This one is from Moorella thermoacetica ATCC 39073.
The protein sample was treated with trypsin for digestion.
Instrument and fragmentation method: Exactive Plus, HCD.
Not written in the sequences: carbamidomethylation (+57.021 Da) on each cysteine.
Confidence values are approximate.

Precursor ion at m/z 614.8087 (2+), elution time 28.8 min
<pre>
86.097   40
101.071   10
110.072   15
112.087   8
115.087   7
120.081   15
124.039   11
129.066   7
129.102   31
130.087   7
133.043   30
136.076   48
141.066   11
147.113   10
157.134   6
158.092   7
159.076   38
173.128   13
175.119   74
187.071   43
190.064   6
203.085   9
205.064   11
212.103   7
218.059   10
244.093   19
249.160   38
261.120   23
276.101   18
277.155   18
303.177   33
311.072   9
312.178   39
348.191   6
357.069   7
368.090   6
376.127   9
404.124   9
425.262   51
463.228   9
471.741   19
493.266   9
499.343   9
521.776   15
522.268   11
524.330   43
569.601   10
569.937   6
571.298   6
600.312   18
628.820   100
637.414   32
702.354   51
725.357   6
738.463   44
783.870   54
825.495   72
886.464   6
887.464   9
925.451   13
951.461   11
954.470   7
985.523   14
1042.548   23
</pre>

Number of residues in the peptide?
A total of 11 residues.

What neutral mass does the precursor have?
Computed: 1227.603 Da. Method: (m/z − 1.00728) × 2.

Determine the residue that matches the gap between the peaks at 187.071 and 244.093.
The two peaks differ by 57.022; this matches glycine (G), residue mass 57.021.

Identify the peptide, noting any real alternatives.
- DAGCSTLVIHR - 0.99

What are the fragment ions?
y(1): 175.119
y(7): 825.495
y(3): 425.262
y(6): 738.463
y(4): 524.330
b(2): 187.071
immonium L/I: 86.097
y(2): 312.178
a(2): 159.076
y(5): 637.414
immonium C(cam): 133.043
y(9): 1042.548
b(3): 244.093
immonium H: 110.072
y(9)++: 521.776
y(8): 985.523
internal-AG-CO: 101.071
internal-GC: 218.059
y(8)++: 493.266
b(4): 404.124
a(4): 376.127
immonium R-NH3: 112.087
internal-AG: 129.066
y(1)-NH3: 158.092
internal-GC-CO: 190.064

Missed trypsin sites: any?
No missed cleavages.

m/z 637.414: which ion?
You are looking at y(5) at m/z 637.414, which corresponds to the last 5 residues (LVIHR), charge 1+.